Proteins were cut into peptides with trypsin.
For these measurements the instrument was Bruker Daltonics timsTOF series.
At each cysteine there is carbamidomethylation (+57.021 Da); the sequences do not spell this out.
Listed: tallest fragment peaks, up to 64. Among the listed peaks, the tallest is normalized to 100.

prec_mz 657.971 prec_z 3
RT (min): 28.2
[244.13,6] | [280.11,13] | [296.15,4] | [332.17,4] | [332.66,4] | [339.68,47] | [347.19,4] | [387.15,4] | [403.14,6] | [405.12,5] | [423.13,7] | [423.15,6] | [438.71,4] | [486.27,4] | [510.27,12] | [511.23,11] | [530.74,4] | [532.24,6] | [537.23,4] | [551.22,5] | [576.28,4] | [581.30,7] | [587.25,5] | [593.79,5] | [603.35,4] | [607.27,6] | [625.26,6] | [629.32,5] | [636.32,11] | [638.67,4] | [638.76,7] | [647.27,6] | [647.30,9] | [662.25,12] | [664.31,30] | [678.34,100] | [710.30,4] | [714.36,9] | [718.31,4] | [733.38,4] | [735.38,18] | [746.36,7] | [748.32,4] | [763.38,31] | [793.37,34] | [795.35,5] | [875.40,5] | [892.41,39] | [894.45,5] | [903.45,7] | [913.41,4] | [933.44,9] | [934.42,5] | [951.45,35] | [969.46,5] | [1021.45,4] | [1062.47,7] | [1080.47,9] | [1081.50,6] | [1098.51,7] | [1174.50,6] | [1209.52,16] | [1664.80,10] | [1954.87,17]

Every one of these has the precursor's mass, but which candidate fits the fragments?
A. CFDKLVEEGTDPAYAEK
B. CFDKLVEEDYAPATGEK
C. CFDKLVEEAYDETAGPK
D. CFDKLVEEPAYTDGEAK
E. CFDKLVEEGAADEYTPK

Answer A: CFDKLVEEGTDPAYAEK. Matched b and y ions per candidate: 19 for A, 13 for B, 13 for C, 14 for D and 13 for E.

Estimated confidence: 99%
Annotation:
m/z 244.13: int(DK)
m/z 280.11: a_2
m/z 332.66: b_5++
m/z 339.68: y_6++
m/z 347.19: y_3
m/z 403.14: int(EGTD)
m/z 405.12: b_3-H2O
m/z 423.13: b_3
m/z 438.71: y_8-H2O++
m/z 510.27: y_4
m/z 511.23: b_8++
m/z 530.74: b_9-H2O++
m/z 532.24: y_10-NH3++
m/z 551.22: b_4
m/z 581.30: y_5
m/z 664.31: b_5
m/z 678.34: y_6
m/z 746.36: b_6-NH3
m/z 763.38: b_6
m/z 793.37: y_7
m/z 875.40: b_7-NH3
m/z 892.41: b_7
m/z 913.41: b_16++
m/z 933.44: y_9-H2O
m/z 934.42: y_9-NH3
m/z 951.45: y_9
m/z 1021.45: b_8
m/z 1062.47: y_10-H2O
m/z 1080.47: y_10
m/z 1209.52: y_11
m/z 1664.80: y_15